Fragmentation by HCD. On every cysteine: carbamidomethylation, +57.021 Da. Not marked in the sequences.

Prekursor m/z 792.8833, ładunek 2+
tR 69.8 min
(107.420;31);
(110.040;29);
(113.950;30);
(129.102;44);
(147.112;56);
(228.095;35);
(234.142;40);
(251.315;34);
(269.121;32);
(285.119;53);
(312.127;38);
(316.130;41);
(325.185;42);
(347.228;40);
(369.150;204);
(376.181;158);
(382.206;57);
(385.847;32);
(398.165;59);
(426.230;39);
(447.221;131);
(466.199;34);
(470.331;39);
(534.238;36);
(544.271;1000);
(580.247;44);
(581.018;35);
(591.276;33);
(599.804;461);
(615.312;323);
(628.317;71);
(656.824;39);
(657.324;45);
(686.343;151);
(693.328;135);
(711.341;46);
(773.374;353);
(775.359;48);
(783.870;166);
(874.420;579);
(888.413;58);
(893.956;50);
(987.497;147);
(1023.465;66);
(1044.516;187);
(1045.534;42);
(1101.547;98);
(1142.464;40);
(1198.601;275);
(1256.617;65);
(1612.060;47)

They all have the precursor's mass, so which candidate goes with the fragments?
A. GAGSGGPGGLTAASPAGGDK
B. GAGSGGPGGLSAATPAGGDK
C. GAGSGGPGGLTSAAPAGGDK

GAGSGGPGGLTSAAPAGGDK, labeled C. Matched b and y ions: 14 for A, 13 for B and 16 for C.

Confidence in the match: 99%
Explained peaks: y1-H2O at 129.102, y1 at 147.112, GGPG internal at 269.121, b5-H2O at 312.127, PGGL internal at 325.185, b6-H2O at 369.150, y4 at 376.181, PAGGD internal at 398.165, PGGLT internal at 426.230, y5 at 447.221, b7-H2O at 466.199, y6 at 544.271, b9-H2O at 580.247, y14++ at 599.804, y7 at 615.312, y15++ at 628.317, y16++ at 656.824, y16++ iso1 at 657.324, y8 at 686.343, b10-H2O at 693.328, b10 at 711.341, y9 at 773.374, parent-H2O++ at 783.870, y10 at 874.420, y11 at 987.497, y12 at 1044.516, y13 at 1101.547, y14 at 1198.601